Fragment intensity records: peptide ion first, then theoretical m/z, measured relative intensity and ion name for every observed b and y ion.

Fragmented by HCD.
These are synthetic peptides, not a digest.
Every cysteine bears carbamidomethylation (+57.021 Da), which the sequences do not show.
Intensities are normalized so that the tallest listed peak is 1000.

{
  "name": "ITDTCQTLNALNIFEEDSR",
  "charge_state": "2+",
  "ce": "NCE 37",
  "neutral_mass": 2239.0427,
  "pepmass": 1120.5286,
  "mz": [175.119, 215.139, 262.151, 330.166, 377.178, 431.214, 506.221, 591.244, 635.263, 719.303, 782.332, 820.351, 895.416, 1009.458, 1118.515, 1122.543, 1193.580, 1307.623, 1420.707, 1521.754, 1649.813, 1809.844],
  "rel_int": [130, 110, 1000, 60, 190, 100, 220, 20, 190, 30, 420, 40, 200, 400, 40, 340, 380, 510, 290, 270, 100, 50],
  "ann": ["y1", "b2", "y2", "b3", "y3", "b4", "y4", "b5", "y5", "b6", "y6", "b7", "y7", "y8", "b10", "y9", "y10", "y11", "y12", "y13", "y14", "y15"]
}

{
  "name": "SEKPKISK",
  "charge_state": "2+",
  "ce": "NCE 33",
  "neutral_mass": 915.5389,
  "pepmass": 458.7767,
  "mz": [147.113, 217.082, 234.145, 347.229, 350.739, 475.324, 570.325, 572.377, 683.409, 700.472, 770.441],
  "rel_int": [520, 210, 310, 230, 230, 110, 120, 1000, 80, 420, 100],
  "ann": ["y1", "b2", "y2", "y3", "y6++", "y4", "b5", "y5", "b6", "y6", "b7"]
}

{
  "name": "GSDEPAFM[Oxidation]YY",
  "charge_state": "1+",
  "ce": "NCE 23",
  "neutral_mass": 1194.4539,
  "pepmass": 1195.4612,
  "mz": [389.130, 486.183, 492.180, 557.220, 639.248, 704.289, 807.338, 851.324, 936.381, 1014.387, 1051.408],
  "rel_int": [10, 20, 100, 60, 160, 350, 1000, 480, 50, 380, 20],
  "ann": ["b4", "b5", "y3", "b6", "y4", "b7", "y6", "b8", "y7", "b9", "y8"]
}

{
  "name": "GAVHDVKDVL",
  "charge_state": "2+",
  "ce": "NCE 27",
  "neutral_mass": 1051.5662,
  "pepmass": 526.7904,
  "mz": [132.102, 228.134, 231.170, 354.195, 365.193, 411.709, 413.227, 461.243, 462.761, 474.292, 480.220, 498.280, 573.361, 579.289, 688.388, 707.383, 822.410, 825.446, 921.479],
  "rel_int": [160, 50, 130, 90, 120, 400, 610, 1000, 340, 50, 170, 40, 90, 230, 280, 130, 300, 300, 150],
  "ann": ["y1", "b3", "y2", "b7++", "b4", "b8++", "y7++", "b9++", "y8++", "y4", "b5", "y9++", "y5", "b6", "y6", "b7", "b8", "y7", "b9"]
}

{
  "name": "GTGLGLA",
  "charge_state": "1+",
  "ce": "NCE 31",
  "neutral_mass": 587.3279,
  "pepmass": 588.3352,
  "mz": [159.076, 203.139, 216.098, 260.160, 329.182, 373.245, 386.203, 430.266, 499.287],
  "rel_int": [24, 95, 95, 190, 571, 190, 500, 262, 1000],
  "ann": ["b2", "y2", "b3", "y3", "b4", "y4", "b5", "y5", "b6"]
}

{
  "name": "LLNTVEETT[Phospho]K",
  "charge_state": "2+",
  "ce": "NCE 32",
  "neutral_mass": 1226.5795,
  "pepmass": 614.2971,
  "mz": [147.113, 227.175, 328.127, 341.218, 429.174, 442.266, 558.217, 687.260, 786.328, 887.376, 1001.419, 1114.503],
  "rel_int": [70, 650, 40, 160, 90, 50, 100, 270, 390, 370, 1000, 150],
  "ann": ["y1", "b2", "y2", "b3", "y3", "b4", "y4", "y5", "y6", "y7", "y8", "y9"]
}

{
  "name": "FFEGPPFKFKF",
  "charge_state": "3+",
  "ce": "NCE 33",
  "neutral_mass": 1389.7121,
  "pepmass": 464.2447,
  "mz": [166.086, 294.181, 295.144, 407.237, 441.250, 455.763, 481.208, 484.274, 548.795, 569.345, 622.329, 716.413, 813.466, 910.519, 950.477, 967.540, 1096.583],
  "rel_int": [450, 310, 220, 160, 200, 790, 100, 330, 240, 270, 130, 170, 1000, 290, 80, 320, 60],
  "ann": ["y1", "y2", "b2", "y6++", "y3", "y7++", "b4", "y8++", "y9++", "y4", "y10++", "y5", "y6", "y7", "b8", "y8", "y9"]
}

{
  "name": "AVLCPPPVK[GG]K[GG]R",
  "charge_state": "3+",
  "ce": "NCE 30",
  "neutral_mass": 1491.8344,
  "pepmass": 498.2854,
  "mz": [171.113, 175.119, 284.197, 417.257, 428.262, 444.228, 476.788, 525.314, 605.330, 659.395, 758.463, 855.516, 952.569, 1049.621],
  "rel_int": [120, 10, 30, 20, 90, 10, 370, 1000, 80, 40, 10, 110, 120, 120],
  "ann": ["b2", "y1", "b3", "y2", "y5++", "b4", "y6++", "y7++", "y8++", "y3", "y4", "y5", "y6", "y7"]
}

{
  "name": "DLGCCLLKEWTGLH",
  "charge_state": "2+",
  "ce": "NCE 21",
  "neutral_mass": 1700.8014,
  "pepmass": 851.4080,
  "mz": [156.077, 229.118, 269.161, 326.182, 427.230, 446.170, 613.309, 628.826, 708.842, 717.331, 719.285, 737.352, 742.352, 773.873, 793.895, 832.369, 870.447, 960.464, 983.531, 1089.507, 1096.615, 1275.586, 1376.634, 1546.739],
  "rel_int": [1000, 40, 100, 210, 170, 40, 140, 60, 110, 60, 100, 470, 180, 90, 710, 250, 260, 50, 120, 150, 60, 70, 60, 100],
  "ann": ["y1", "b2", "y2", "y3", "y4", "b4", "y5", "y10++", "y11++", "b12++", "b6", "y12++", "y6", "b13++", "y13++", "b7", "y7", "b8", "y8", "b9", "y9", "b10", "b11", "b13"]
}

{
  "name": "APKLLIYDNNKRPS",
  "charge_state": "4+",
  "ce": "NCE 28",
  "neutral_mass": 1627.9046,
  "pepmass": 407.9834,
  "mz": [169.097, 203.103, 262.184, 297.192, 301.174, 331.830, 358.196, 359.204, 369.524, 410.276, 415.709, 487.299, 487.612, 497.241, 519.963, 523.360, 553.783, 601.342, 610.325, 636.444, 666.867, 715.385, 730.915, 830.411, 993.475, 1106.559],
  "rel_int": [20, 80, 10, 40, 20, 20, 140, 80, 10, 150, 210, 50, 60, 1000, 310, 290, 310, 40, 120, 20, 190, 50, 60, 70, 50, 10],
  "ann": ["b2", "y2", "b5++", "b3", "y5++", "y8+++", "y6++", "y3", "y9+++", "b4", "y7++", "y4", "y12+++", "y8++", "y13+++", "b5", "y9++", "y5", "y10++", "b6", "y11++", "y6", "y12++", "y7", "y8", "y9"]
}

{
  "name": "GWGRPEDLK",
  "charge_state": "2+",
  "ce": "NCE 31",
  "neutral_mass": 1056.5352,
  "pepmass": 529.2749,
  "mz": [147.113, 244.108, 260.197, 375.224, 399.680, 456.222, 457.231, 500.764, 601.319, 683.326, 798.353, 814.442, 911.437],
  "rel_int": [230, 50, 510, 20, 10, 20, 50, 10, 30, 40, 1000, 100, 170],
  "ann": ["y1", "b2", "y2", "y3", "b7++", "b8++", "b4", "y8++", "y5", "b6", "b7", "y7", "b8"]
}

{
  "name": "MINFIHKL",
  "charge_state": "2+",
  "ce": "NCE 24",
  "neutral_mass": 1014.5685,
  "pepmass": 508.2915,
  "mz": [132.102, 245.132, 260.197, 359.175, 386.229, 397.256, 442.771, 506.243, 510.340, 619.327, 657.408, 771.451, 884.481],
  "rel_int": [367, 326, 510, 122, 143, 122, 163, 61, 143, 41, 143, 1000, 306],
  "ann": ["y1", "b2", "y2", "b3", "y6++", "y3", "y7++", "b4", "y4", "b5", "y5", "y6", "b7"]
}

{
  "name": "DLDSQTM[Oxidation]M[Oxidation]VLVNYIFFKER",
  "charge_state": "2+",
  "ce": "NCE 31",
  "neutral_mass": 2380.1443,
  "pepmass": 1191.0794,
  "mz": [175.119, 229.118, 304.162, 344.145, 431.177, 432.257, 559.236, 579.325, 660.284, 726.393, 807.319, 839.477, 911.965, 954.354, 1002.541, 1019.510, 1053.423, 1116.584, 1166.507, 1215.652, 1328.736, 1427.805, 1574.840],
  "rel_int": [380, 180, 380, 310, 140, 460, 80, 550, 220, 970, 80, 320, 170, 180, 370, 150, 150, 1000, 70, 720, 760, 250, 130],
  "ann": ["y1", "b2", "y2", "b3", "b4", "y3", "b5", "y4", "b6", "y5", "b7", "y6", "y14++", "b8", "y7", "y16++", "b9", "y8", "b10", "y9", "y10", "y11", "y12"]
}